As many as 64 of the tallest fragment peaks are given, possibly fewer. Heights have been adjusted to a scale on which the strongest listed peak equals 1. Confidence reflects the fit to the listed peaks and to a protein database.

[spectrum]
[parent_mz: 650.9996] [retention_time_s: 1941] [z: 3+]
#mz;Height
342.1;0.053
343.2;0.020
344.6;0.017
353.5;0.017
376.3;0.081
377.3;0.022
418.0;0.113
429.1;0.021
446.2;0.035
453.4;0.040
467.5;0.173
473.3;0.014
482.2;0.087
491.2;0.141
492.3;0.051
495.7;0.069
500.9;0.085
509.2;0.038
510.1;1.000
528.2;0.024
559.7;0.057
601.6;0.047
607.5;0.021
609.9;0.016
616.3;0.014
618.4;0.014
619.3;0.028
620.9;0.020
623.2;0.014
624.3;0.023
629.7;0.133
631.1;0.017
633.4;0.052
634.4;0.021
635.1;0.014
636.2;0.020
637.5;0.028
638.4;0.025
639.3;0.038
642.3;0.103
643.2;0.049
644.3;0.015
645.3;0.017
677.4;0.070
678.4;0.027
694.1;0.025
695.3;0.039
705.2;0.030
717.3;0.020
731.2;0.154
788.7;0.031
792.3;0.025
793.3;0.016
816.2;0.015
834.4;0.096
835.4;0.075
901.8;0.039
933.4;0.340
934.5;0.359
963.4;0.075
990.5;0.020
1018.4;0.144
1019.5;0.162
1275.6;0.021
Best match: (tmt)-LM(ox)SQEVPEDWDK(tmt)
Chance of being right: 99%
Other candidates: none in contention
Monoisotopic mass: 1949.9810 Da
Error: -2.1 ppm
Explained intensity: 55%
Protein match: Protein disulfide-isomerase (P4hb, P09103)
Observed mass: 1949.977 Da
Assigned peaks:
376.3 → y1
491.2 → y2
677.4 → y3
792.3 → y4
1018.4 → y6
510.1 → y6++
705.2 → b4
834.4 → b5
418.0 → b5++
933.4 → b6
467.5 → b6++
500.9 → y6-H2O++
731.2 → y10++ or b10++
377.3 → y1 13C
492.3 → y2 13C
678.4 → y3 13C
793.3 → y4 13C

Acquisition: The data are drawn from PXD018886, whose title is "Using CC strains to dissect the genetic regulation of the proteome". Sampled organism(s): Mus musculus. Conditions of this sample: material: liver; strain: Collaborative Cross inbred strains (mixed); mixed: 10 Collaborative Cross mice of both sexes plus pooled reference channel. Enzyme used for proteolysis: trypsin. Acquired on Orbitrap Fusion Lumos with CID. Expect fragment mass errors of up to 0.5 m/z.